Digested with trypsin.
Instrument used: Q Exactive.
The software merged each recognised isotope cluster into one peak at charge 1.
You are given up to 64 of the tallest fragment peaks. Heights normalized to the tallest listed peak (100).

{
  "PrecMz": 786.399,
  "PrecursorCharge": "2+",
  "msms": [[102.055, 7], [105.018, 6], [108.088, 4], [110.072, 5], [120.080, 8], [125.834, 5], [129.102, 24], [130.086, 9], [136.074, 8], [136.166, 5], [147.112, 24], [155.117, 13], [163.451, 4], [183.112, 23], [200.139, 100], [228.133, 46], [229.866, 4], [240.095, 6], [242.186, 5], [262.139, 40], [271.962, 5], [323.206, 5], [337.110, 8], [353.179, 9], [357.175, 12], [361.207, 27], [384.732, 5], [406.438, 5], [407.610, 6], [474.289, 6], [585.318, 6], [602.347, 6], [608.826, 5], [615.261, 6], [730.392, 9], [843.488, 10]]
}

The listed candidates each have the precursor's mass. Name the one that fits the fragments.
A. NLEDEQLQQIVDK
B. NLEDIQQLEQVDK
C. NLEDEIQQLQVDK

A

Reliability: almost certain
Peak annotations:
147.112  y1
262.139  y2
361.207  y3
474.289  y4
602.347  y5
843.488  y7
228.133  b2
357.175  b3
129.102  y1-H2O
130.086  y1-NH3
585.318  y5-NH3
200.139  a2
102.055  imm. E